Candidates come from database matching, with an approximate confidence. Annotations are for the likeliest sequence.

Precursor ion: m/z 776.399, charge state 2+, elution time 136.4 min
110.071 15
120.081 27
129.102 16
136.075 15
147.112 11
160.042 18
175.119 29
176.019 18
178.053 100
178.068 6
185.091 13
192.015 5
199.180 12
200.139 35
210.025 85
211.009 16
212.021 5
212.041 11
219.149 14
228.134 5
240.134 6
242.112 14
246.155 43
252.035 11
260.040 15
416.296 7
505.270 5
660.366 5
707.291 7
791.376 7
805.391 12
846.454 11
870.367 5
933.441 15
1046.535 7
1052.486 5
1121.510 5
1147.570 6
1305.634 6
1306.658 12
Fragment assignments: 120.081 (imm(F)), 175.119 (y(1)), 219.149 (a(2)), 505.270 (y(4)), 805.391 (y(6)), 933.441 (y(7)), 1046.535 (y(8)), 1147.570 (y(9)), 1305.634 (y(11))
Best candidate: VFSATLQNWQTTR - confident
Source protein: Exportin-T (Xpot, Q9CRT8) | Protein positions: 431-443 | Taxon: Mus musculus

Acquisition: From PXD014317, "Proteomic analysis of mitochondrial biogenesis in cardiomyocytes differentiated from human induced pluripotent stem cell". Species listed for the study: Homo sapiens and Mus musculus. Sample details: material: heart; time: neonatal (postnatal day 1); extract: mitochondria-enriched protein extract. Peptides were produced with trypsin as the protease. The peptides were measured on Q Exactive.